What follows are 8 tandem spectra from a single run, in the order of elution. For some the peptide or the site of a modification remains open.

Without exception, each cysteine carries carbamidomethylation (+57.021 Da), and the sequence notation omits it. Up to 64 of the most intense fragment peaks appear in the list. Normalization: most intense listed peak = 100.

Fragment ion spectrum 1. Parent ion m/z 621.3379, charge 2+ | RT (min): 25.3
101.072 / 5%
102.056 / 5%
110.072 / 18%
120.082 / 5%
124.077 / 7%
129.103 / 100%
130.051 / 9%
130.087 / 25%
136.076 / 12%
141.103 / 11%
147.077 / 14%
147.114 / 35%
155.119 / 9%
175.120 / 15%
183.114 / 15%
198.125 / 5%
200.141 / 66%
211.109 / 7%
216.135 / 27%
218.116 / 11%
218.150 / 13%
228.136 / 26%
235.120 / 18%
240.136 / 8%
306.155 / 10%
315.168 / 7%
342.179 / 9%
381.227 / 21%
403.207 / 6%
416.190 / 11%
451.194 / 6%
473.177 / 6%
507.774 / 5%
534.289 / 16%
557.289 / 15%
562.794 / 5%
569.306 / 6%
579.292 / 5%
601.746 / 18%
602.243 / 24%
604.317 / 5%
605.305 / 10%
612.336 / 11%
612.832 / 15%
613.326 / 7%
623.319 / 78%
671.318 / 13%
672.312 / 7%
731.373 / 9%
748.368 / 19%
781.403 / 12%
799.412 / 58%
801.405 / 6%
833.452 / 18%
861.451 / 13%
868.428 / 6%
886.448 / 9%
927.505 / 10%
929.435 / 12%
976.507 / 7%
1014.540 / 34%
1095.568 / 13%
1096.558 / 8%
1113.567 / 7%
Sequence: NLSKPGEIPHK plus a sodium ion in place of a proton (+21.982 Da), site not determined
Confidence in the match: 90%
Next best: n/a
Peak annotations:
| m/z | ion |
|---|---|
| 110.072 | immonium H |
| 129.103 | y1-H2O |
| 130.087 | y1-NH3 |
| 147.114 | y1 |
| 200.141 | a2 |
| 211.109 | b2-NH3 |
| 228.136 | b2 |
| 315.168 | b3 |
| 381.227 | y3 |
| 507.774 | y9++ |
| 612.336 | prec-H2O++ |
| 612.832 | prec-H2O++ isotope |
| 748.368 | b7 |
| 781.403 | y7-H2O |
| 799.412 | y7 |
| 833.452 | a8 |
| 861.451 | b8 |
| 927.505 | y8 |
| 1014.540 | y9 |
| 1095.568 | b10 |

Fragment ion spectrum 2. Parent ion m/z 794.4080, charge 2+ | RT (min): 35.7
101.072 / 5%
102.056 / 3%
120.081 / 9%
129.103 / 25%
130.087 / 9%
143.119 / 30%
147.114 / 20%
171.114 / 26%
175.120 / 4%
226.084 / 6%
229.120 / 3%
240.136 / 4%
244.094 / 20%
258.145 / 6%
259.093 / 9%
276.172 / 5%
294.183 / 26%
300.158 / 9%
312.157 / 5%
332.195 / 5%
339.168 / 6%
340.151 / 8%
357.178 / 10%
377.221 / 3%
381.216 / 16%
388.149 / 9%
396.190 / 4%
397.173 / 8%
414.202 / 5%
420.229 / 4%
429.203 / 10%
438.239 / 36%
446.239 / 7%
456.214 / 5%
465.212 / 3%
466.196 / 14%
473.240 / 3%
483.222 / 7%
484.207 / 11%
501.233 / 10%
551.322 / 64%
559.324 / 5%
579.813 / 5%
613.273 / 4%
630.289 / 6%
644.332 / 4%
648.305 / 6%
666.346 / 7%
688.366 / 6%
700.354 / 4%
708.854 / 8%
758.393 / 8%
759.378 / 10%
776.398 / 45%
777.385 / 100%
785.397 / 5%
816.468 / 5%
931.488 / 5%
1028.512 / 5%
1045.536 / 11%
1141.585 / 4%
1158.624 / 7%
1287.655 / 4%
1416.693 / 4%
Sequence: AVEELNDKEINGQK with an M+1 precursor
Confidence in the match: 99%
Next best: n/a
Bond coverage: 12 of 13
Peak annotations:
| m/z | ion |
|---|---|
| 101.072 | immonium Q |
| 102.056 | immonium E |
| 129.103 | y1-H2O |
| 130.087 | y1-NH3 |
| 143.119 | a2 |
| 147.114 | y1 |
| 171.114 | b2 |
| 258.145 | y2-NH3 |
| 300.158 | b3 |
| 332.195 | y3 |
| 339.168 | internal ELN-H2O |
| 357.178 | internal ELN |
| 414.202 | internal EING |
| 429.203 | b4 |
| 446.239 | y4 |
| 559.324 | y5 |
| 579.813 | y10++ |
| 644.332 | y11++ |
| 688.366 | y6 |
| 700.354 | y12-NH3++ |
| 708.854 | y12++ |
| 758.393 | y13++ |
| 785.397 | prec-NH3++ |
| 816.468 | y7 |
| 931.488 | y8 |
| 1028.512 | y9-NH3 |
| 1045.536 | y9 |
| 1141.585 | b10 |
| 1158.624 | y10 |
| 1287.655 | y11 |
| 1416.693 | y12 |

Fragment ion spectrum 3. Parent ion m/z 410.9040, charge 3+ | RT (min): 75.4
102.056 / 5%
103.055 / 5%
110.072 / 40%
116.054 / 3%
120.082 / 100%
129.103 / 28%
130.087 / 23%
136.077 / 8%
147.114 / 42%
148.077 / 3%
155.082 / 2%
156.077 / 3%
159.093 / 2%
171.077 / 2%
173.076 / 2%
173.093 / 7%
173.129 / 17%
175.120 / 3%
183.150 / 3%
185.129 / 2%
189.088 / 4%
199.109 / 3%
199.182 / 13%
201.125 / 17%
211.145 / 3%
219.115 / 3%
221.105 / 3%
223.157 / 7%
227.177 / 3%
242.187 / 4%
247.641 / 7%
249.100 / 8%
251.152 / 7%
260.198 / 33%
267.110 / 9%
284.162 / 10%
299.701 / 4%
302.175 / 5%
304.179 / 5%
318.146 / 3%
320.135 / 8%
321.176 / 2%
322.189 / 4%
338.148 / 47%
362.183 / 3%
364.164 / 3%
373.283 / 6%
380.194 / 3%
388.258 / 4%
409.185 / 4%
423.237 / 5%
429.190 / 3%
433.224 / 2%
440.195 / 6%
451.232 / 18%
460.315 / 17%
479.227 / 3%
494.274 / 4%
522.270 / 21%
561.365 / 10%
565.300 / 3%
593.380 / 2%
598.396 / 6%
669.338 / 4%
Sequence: AEHIAFTSIIK with an M+1 precursor
Confidence in the match: 99%
Next best: n/a
Bond coverage: 8 of 10
Peak annotations:
| m/z | ion |
|---|---|
| 102.056 | immonium E |
| 110.072 | immonium H |
| 120.082 | immonium F |
| 129.103 | y1-H2O |
| 130.087 | y1-NH3 |
| 147.114 | y1 |
| 171.077 | internal TS-H2O |
| 173.093 | a2 |
| 173.129 | internal SI-CO |
| 185.129 | internal IA |
| 189.088 | internal TS |
| 199.182 | internal II-CO |
| 201.125 | internal SI |
| 219.115 | internal AF |
| 223.157 | internal HI-CO |
| 227.177 | internal II |
| 242.187 | y2-H2O |
| 249.100 | internal EH-H2O |
| 251.152 | internal HI |
| 260.198 | y2 |
| 267.110 | internal EH |
| 284.162 | internal TSI-H2O |
| 302.175 | internal TSI |
| 320.135 | b3-H2O |
| 322.189 | internal HIA |
| 338.148 | b3 |
| 362.183 | internal EHI-H2O |
| 373.283 | y3 |
| 380.194 | internal EHI |
| 423.237 | a4 |
| 433.224 | b4-H2O |
| 451.232 | b4 |
| 460.315 | y4 |
| 494.274 | a5 |
| 522.270 | b5 |
| 561.365 | y5 |
| 669.338 | b6 |

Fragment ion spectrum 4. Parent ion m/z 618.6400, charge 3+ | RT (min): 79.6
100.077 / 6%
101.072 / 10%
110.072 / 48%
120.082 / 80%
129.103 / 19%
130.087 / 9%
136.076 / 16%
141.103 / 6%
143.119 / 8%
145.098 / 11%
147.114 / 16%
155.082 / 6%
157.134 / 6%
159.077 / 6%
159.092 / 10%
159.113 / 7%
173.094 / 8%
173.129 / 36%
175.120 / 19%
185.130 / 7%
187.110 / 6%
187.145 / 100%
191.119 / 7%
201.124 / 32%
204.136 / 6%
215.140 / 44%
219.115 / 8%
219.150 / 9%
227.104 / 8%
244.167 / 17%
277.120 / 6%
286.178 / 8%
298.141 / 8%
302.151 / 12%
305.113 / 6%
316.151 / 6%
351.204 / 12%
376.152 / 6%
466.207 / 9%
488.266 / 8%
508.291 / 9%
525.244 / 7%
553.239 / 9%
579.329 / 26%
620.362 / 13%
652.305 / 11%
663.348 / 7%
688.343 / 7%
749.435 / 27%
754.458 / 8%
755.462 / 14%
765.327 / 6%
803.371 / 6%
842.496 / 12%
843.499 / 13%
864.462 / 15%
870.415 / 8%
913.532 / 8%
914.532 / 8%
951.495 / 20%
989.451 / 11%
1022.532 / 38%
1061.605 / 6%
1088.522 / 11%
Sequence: ISVNDHVVWDEAHFGK with an M+1 precursor
Confidence in the match: 99%
Next best: n/a
Bond coverage: 10 of 15
Peak annotations:
| m/z | ion |
|---|---|
| 110.072 | immonium H |
| 120.082 | immonium F |
| 129.103 | y1-H2O |
| 130.087 | y1-NH3 |
| 147.114 | y1 |
| 159.092 | immonium W |
| 173.129 | a2 |
| 187.110 | y2-NH3 |
| 201.124 | b2 |
| 204.136 | y2 |
| 351.204 | y3 |
| 466.207 | internal VNDH |
| 488.266 | y4 |
| 688.343 | y6 |
| 803.371 | y7 |
| 864.462 | b8 |
| 870.415 | y15++ |
| 989.451 | y8 |
| 1088.522 | y9 |

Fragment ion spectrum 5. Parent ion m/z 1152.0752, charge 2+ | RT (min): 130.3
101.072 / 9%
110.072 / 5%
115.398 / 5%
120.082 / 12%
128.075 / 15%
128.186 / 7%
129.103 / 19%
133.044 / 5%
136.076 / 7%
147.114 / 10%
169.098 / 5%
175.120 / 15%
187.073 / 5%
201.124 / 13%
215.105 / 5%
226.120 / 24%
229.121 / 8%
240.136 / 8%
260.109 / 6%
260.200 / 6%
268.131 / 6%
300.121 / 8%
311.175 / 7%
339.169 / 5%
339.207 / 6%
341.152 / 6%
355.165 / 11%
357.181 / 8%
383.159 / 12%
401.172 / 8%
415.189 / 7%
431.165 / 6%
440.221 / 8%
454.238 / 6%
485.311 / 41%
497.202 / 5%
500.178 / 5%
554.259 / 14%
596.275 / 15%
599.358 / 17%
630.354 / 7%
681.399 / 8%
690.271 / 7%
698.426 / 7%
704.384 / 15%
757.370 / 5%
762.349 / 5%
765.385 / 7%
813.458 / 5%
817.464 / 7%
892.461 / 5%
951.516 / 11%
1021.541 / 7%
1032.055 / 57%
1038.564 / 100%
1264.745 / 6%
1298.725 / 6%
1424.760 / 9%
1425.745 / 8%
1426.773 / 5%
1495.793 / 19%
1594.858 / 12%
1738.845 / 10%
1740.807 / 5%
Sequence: ETSMCVVACLIPQDVNPQLK with an M+1 precursor
Confidence in the match: 99%
Next best: n/a
Bond coverage: 11 of 19
Peak annotations:
| m/z | ion |
|---|---|
| 101.072 | immonium Q |
| 129.103 | y1-H2O |
| 133.044 | immonium C(cam) |
| 147.114 | y1 |
| 260.200 | y2 |
| 300.121 | b3-H2O |
| 311.175 | internal VNP |
| 339.207 | internal IPQ |
| 341.152 | internal PQD |
| 431.165 | b4-H2O |
| 440.221 | internal PQDV |
| 485.311 | y4 |
| 554.259 | internal PQDVN |
| 599.358 | y5 |
| 681.399 | y6-NH3 |
| 690.271 | b6-H2O |
| 698.426 | y6 |
| 704.384 | y12-NH3++ |
| 813.458 | y7 |
| 1021.541 | y9-NH3 |
| 1038.564 | y9 |
| 1264.745 | y11 |
| 1424.760 | y12 |
| 1495.793 | y13 |
| 1594.858 | y14 |

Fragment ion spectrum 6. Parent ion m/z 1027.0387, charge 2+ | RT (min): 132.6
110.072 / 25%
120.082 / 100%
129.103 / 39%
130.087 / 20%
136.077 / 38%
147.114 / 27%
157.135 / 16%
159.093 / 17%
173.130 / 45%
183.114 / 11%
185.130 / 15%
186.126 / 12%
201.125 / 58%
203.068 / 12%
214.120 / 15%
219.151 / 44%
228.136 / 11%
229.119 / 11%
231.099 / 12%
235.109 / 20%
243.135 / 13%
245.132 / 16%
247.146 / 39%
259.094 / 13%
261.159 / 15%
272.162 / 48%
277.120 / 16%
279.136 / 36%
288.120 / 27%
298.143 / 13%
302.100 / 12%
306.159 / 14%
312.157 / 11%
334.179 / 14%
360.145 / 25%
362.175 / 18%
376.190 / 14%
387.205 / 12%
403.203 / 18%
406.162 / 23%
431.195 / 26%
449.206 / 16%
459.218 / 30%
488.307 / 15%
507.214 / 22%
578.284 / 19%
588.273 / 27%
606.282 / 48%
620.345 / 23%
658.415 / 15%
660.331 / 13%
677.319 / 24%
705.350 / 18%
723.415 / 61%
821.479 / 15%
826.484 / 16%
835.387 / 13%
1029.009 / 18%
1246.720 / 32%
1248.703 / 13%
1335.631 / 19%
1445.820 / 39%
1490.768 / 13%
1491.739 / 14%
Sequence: FVDSIEDPSIQYGILLDK with an M+1 precursor
Confidence in the match: 98%
Next best: n/a
Bond coverage: 9 of 17
Peak annotations:
| m/z | ion |
|---|---|
| 120.082 | immonium F |
| 129.103 | y1-H2O |
| 130.087 | y1-NH3 |
| 136.077 | immonium Y |
| 147.114 | y1 |
| 219.151 | a2 |
| 247.146 | b2 |
| 334.179 | a3 |
| 362.175 | b3 |
| 431.195 | b4-H2O |
| 449.206 | b4 |
| 488.307 | y4 |
| 658.415 | y6 |
| 821.479 | y7 |
| 1246.720 | y11 |
| 1490.768 | y13 |

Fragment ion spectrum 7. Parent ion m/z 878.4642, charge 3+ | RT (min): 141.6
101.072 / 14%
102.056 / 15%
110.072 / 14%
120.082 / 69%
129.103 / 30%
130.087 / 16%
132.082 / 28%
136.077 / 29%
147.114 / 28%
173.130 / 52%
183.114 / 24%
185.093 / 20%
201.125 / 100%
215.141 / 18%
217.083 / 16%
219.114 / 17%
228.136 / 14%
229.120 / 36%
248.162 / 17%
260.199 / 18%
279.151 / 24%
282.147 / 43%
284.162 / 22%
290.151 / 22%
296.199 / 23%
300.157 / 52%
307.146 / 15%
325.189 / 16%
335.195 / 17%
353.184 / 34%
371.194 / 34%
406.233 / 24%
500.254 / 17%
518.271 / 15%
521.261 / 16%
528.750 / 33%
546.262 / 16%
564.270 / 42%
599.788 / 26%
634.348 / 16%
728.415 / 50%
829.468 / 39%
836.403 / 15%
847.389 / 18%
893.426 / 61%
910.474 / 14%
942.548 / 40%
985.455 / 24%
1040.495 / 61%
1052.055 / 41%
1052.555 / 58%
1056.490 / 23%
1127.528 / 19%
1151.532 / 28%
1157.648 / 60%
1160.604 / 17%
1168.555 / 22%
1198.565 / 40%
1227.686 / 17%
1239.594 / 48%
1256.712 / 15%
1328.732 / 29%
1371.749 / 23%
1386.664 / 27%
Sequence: ISITDPSVFDSVDVPSKDVLEELK with an M+1 precursor
Confidence in the match: 90%
Next best: n/a
Bond coverage: 8 of 23
Peak annotations:
| m/z | ion |
|---|---|
| 102.056 | immonium E |
| 120.082 | immonium F |
| 129.103 | y1-H2O |
| 130.087 | y1-NH3 |
| 147.114 | y1 |
| 173.130 | a2 |
| 183.114 | b2-H2O |
| 201.125 | b2 |
| 260.199 | y2 |
| 284.162 | internal PSV |
| 296.199 | b3-H2O |
| 546.262 | internal PSVFD |
| 910.474 | y16++ |
| 1052.055 | y19++ |
| 1052.555 | y19++ isotope |
| 1157.648 | y10 |
| 1256.712 | y11 |
| 1371.749 | y12 |

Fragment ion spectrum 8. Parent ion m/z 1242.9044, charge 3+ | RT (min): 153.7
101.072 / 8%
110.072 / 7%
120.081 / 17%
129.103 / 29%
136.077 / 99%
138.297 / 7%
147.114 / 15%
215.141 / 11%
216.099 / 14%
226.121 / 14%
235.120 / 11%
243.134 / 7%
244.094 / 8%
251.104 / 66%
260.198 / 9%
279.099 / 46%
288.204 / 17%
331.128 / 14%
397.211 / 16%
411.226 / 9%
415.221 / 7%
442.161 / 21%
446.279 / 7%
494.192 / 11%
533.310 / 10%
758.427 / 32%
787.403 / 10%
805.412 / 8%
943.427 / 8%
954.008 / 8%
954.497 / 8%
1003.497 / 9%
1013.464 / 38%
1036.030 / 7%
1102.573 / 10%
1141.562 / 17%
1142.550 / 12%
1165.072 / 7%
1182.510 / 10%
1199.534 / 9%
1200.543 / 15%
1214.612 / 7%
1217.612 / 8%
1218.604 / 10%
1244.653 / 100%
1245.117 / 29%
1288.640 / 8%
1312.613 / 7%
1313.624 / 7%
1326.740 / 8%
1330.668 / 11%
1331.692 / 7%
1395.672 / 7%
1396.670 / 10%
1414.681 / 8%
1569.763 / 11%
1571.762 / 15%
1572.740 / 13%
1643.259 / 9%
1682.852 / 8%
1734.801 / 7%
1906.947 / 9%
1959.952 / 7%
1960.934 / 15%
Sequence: DYYSQDYDTFVEEYPHTQ(+0.98)ILDVNMPQSWIK with an M+1 precursor
Confidence in the match: 60%
Next best: DYYSQDYDTFVEEYPHTQILDVNMPQSWIK with an M+2 precursor [25%]
A deamidated peptide is hard to tell from a heavier isotope of the unmodified one.
Peak annotations for the first candidate:
| m/z | ion |
|---|---|
| 101.072 | immonium Q |
| 110.072 | immonium H |
| 120.081 | immonium F |
| 129.103 | y1-H2O |
| 136.077 | immonium Y |
| 147.114 | y1 |
| 251.104 | a2 |
| 260.198 | y2 |
| 279.099 | b2 |
| 331.128 | internal SQD |
| 442.161 | b3 |
| 446.279 | y3 |
| 494.192 | internal YSQD |
| 533.310 | y4 |
| 758.427 | y6 |
| 954.497 | y16++ |
| 1003.497 | y8 |
| 1036.030 | y17++ |
| 1102.573 | y9 |
| 1165.072 | y19++ |
| 1214.612 | y20++ |
| 1217.612 | y10 |
| 1330.668 | y11 |

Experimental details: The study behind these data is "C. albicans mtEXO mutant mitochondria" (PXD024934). The sample was sourced from Candida albicans. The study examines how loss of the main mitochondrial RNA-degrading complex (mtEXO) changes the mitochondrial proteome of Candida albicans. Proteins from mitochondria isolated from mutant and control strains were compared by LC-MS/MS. Sample conditions: material: isolated mitochondria; extract: FASP trypsin digest. Cleaved with trypsin. Measured on LTQ Orbitrap Elite (HCD).